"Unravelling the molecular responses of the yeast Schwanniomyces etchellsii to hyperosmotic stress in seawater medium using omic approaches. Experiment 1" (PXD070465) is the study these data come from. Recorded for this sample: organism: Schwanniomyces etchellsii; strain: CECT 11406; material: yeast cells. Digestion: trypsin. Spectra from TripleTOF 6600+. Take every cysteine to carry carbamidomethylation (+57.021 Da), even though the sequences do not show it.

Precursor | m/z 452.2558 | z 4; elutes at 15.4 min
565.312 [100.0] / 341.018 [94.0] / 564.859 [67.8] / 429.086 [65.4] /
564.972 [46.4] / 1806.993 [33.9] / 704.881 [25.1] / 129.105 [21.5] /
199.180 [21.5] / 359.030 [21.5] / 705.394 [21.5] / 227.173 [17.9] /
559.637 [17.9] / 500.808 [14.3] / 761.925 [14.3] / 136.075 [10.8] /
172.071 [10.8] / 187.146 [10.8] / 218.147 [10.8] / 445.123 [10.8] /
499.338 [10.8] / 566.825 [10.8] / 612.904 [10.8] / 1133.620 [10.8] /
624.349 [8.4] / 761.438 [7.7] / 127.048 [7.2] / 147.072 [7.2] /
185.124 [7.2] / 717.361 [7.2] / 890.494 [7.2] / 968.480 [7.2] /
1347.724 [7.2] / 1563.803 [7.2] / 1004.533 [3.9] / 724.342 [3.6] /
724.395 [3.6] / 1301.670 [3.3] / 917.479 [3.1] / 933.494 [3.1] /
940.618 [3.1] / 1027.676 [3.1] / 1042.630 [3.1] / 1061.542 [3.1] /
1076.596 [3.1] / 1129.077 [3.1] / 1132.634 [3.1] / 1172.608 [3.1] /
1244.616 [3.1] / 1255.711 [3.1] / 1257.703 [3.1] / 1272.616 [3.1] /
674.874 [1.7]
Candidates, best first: {"LGNIYLKKEDLETAAK": 0.90}
Calculated monoisotopic mass: 1804.9935 Da
Precursor mass error: +0.3 ppm
Matched intensity: 17%
Cleavages seen: 6 of 15
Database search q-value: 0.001
Assignments: y1-H2O = 129.11 | imm. Y = 136.08 | y2 = 218.15 | y15(3+) = 564.97 | y10(2+) = 566.83 | y12(2+) = 704.88 | y13(2+) = 761.44 | y9 = 1004.53 | y10 = 1132.63